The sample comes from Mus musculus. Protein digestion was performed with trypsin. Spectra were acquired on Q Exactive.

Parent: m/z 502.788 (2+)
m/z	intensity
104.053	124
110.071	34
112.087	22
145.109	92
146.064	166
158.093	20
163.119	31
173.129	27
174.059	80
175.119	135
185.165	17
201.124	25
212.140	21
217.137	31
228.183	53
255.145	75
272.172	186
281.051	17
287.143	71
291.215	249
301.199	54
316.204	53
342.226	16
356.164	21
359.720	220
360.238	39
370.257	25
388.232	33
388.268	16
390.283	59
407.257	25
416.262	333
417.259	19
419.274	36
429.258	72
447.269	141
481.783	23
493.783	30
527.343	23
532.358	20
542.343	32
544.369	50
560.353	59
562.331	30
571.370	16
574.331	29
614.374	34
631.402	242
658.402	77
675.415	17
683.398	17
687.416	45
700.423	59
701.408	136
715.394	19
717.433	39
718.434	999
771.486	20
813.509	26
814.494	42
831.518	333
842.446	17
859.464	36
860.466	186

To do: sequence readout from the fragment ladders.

The precursor's neutral mass is 1003.561 Da, given m/z 502.788 and charge 2+.

For the y series, read from the C-terminus and start from water plus a proton (19.018):
y1 175.119: +156.101 = R
y2 272.172: +97.053 = P
y3 544.369: +272.197 = K(+144.10)
y4 631.402: +87.033 = S
y5 718.434: +87.032 = S
y6 831.518: +113.084 = L/I
The gap from the last y ion to the whole peptide (MH+) is 173.05, which corresponds to M with the terminal +42.01

b ladder (N-terminus first), start = proton (1.007):
b1 174.059: +173.052 = M with the terminal +42.01
b2 287.143: +113.084 = L/I

[+42.0106]-MISSK[+144.1021]PR matches; calculated mass 1003.561 Da. These steps cannot tell L from I.

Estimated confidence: 0.99
Matched peaks:
104.053	immonium M
112.087	immonium R-NH3
145.109	whole tag
146.064	a1
158.093	y1-NH3
173.129	internal-IS-CO
174.059	b1
175.119	y1
201.124	internal-IS
255.145	y2-NH3
272.172	y2
287.143	b2
316.204	y4++
342.226	internal-SK[+144.1021]-H2O
356.164	b3-H2O
359.720	y5++
360.238	internal-SK[+144.1021]
370.257	internal-K[+144.1021]P
407.257	y6-H2O++
416.262	y6++
429.258	internal-SSK[+144.1021]-H2O
447.269	internal-SSK[+144.1021]
493.783	p-H2O++
527.343	y3-NH3
544.369	y3
560.353	internal-ISSK[+144.1021]
614.374	y4-NH3
631.402	y4
700.423	y5-H2O
701.408	y5-NH3
715.394	b5-H2O
718.434	y5
813.509	y6-H2O
814.494	y6-NH3
831.518	y6